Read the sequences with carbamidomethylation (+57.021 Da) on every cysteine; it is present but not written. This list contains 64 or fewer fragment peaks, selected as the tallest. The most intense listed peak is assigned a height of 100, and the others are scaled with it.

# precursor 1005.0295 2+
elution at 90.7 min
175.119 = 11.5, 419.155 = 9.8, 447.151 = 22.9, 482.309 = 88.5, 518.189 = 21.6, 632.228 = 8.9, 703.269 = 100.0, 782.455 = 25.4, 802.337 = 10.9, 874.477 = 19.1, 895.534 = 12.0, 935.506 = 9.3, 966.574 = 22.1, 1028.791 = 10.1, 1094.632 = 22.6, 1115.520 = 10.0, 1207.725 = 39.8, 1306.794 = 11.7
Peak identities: 703.269 b7 | 482.309 y4 | 1207.725 y11 | 782.455 y7 | 447.151 b4 | 1094.632 y10 | 966.574 y9 | 518.189 b5 | 895.534 y8 | 1306.794 y12 | 175.119 y1 | 802.337 b8 | 419.155 a4 | 632.228 b6
Possible identities:
  AN[Ammonia-loss]DYANAVLQALSNVPPLR: 70%
Measured neutral mass: 2008.044 Da

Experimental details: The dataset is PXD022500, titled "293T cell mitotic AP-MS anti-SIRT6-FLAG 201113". The specimen is from Homo sapiens. Sample conditions: strain: HEK293T; material: cells; treatment: paclitaxel (mitotic arrest); time: mitosis; medium: DMEM with 10% fetal bovine serum; extract: anti-FLAG immunoprecipitation, in-gel digest. The digest was prepared with trypsin. MS2 spectra: HCD, acquired on Q Exactive HF.